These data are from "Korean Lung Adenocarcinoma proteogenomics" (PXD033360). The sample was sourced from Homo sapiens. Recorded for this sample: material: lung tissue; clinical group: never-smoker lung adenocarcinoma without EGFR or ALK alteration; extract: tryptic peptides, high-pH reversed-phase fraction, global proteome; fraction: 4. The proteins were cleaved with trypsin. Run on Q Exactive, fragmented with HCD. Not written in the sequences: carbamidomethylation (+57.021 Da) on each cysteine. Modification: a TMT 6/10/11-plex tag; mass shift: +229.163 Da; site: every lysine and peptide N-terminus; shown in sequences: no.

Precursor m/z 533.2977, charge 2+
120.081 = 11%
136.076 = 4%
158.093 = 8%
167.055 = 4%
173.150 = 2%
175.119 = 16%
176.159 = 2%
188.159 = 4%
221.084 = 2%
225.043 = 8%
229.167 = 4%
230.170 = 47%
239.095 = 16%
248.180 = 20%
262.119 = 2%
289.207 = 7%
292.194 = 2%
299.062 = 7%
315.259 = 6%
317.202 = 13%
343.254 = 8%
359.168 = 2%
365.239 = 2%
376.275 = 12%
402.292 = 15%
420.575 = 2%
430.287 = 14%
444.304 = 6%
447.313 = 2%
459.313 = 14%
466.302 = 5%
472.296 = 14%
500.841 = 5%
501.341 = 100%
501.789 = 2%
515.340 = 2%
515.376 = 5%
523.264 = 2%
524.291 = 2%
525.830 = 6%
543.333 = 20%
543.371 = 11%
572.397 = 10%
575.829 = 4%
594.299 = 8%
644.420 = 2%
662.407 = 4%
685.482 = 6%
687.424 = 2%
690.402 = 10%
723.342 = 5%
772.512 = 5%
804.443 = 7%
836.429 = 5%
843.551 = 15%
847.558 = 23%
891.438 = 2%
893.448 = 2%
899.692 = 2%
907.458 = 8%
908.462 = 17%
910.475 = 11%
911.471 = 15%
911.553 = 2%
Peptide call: LEAFNSR [70%]; alternatively IEAFNSR [25%]
I/L variants: identical fragment masses.
Identified fragments (best match): 120.08 immonium F, 158.09 y1-NH3, 175.12 y1, 230.17 whole tag, 315.26 a1, 343.25 b1, 359.17 y3-NH3, 444.30 a2, 472.30 b2, 515.34 a3, 523.26 y4, 524.29 prec-H2O++, 543.33 b3, 594.30 y5, 662.41 a4, 690.40 b4, 723.34 y6, 804.44 b5